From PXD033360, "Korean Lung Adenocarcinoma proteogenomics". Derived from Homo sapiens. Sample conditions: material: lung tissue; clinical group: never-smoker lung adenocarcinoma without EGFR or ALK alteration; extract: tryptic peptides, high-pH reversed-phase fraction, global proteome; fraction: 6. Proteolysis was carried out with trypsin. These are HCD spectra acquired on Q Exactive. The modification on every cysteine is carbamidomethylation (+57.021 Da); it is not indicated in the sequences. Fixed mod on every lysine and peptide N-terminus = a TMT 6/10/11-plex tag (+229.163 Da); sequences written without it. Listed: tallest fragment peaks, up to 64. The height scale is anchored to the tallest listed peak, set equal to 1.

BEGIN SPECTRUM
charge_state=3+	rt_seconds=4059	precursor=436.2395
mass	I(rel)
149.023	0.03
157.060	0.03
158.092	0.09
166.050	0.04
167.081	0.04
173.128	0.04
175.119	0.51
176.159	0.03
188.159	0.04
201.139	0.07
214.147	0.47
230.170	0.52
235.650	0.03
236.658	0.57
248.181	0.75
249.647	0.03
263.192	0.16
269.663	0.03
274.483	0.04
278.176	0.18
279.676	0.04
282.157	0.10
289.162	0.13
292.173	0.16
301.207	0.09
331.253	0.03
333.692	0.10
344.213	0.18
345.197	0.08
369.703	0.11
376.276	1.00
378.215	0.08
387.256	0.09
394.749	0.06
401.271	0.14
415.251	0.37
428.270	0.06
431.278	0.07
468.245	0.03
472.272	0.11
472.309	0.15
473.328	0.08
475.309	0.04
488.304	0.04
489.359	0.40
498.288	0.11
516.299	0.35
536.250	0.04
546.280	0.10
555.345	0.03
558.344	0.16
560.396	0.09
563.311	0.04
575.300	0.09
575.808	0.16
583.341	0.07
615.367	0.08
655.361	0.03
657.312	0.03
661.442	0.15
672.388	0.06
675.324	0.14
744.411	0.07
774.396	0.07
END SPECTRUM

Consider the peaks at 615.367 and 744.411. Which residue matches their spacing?
The gap is 129.044, which matches glutamate (E), residue mass 129.043.

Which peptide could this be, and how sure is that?
NATVEMTRR [firm, 98%]

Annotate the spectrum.
158.09 y1-NH3
175.12 y1
230.17 tag ion
282.16 y4++
344.21 b1
387.26 a2
415.25 b2
488.30 a3
498.29 b3-H2O
516.30 b3
546.28 y4-NH3
563.31 y4
615.37 b4
675.32 y5-NH3
744.41 b5
774.40 y6-NH3

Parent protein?
Mothers against decapentaplegic homolog 2 (SMAD2, Q15796), residues 322 to 330.

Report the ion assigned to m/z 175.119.
That's y1 at m/z 175.119, in other words the last residue (R), charge 1+.

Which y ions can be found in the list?
y1 and y4.